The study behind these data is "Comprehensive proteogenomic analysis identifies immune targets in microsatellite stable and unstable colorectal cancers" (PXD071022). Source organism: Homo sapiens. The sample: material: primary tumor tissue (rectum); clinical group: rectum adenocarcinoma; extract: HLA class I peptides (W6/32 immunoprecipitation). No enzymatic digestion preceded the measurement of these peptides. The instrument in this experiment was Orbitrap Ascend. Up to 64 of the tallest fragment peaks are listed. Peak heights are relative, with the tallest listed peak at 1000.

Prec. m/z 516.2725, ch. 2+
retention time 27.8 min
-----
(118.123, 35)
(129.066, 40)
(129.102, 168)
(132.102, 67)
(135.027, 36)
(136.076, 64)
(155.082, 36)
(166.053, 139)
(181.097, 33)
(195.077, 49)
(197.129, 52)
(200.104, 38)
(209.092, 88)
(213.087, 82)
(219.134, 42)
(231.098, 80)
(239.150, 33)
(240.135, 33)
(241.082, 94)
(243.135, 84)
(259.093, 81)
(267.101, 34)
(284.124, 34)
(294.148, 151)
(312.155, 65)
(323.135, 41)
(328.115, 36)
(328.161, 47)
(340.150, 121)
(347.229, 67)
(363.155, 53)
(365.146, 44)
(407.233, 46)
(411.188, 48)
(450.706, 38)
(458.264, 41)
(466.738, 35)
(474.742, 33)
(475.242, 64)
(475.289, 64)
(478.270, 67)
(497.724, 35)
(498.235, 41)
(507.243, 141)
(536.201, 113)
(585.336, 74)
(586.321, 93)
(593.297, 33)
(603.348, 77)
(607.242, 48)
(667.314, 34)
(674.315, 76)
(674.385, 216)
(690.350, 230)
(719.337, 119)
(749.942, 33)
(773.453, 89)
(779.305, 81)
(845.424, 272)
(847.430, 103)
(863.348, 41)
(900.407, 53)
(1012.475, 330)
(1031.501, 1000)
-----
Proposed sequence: EEVAQQKSL, 0.99
PTMs: none; Chemical formula: C43H74N12O17; Calculated monoisotopic mass: 1030.5295 Da; Share of listed intensity explained: 22%
Peak identities: 132.102 y_1+, 219.134 y_2+, 231.098 a_2+, 241.082 b_2-H2O+, 259.093 b_2+, 328.161 internal AQQ, 340.150 b_3-H2O+, 347.229 y_3+, 411.188 b_4-H2O+, 458.264 y_4-NH3+, 475.289 y_4+, 585.336 y_5-H2O+, 586.321 y_5-NH3+, 603.348 y_5+, 674.385 y_6+, 773.453 y_7+